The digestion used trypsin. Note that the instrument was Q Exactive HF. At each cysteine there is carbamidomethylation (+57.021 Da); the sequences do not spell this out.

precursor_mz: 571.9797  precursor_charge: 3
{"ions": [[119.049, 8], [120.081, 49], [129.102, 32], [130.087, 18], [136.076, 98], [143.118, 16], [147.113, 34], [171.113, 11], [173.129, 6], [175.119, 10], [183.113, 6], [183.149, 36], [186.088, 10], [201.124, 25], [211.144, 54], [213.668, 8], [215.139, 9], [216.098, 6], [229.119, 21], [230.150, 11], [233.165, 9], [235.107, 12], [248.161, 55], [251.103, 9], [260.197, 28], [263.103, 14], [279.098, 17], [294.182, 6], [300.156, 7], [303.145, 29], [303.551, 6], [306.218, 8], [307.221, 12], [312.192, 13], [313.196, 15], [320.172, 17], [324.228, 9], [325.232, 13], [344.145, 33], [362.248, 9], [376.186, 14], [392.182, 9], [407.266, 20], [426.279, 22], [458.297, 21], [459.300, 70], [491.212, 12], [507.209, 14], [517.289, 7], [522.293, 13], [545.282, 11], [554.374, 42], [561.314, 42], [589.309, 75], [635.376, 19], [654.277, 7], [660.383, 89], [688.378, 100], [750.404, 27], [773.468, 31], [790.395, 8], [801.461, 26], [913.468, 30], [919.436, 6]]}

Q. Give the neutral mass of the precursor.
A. 1712.917 Da; that is (m/z − 1.00728) times 3.

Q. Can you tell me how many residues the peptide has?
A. The peptide has 14 residues.

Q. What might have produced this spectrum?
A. YRPTAVIYDLDFLK
Match confidence: 0.99

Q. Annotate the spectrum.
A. imm(F) (120.081) | y1-H2O (129.102) | y1-NH3 (130.087) | imm(Y) (136.076) | y1 (147.113) | y2 (260.197) | b2-NH3 (303.145) | b2 (320.172) | internal DLD (344.145) | internal LDF (376.186) | internal IYD (392.182) | y3 (407.266) | internal DLDF (491.212) | internal YDLD (507.209) | y4 (522.293) | a5 (561.314) | b5 (589.309) | y5 (635.376) | a6 (660.383) | b6 (688.378) | y6 (750.404) | a7 (773.468) | b7 (801.461) | y7 (913.468)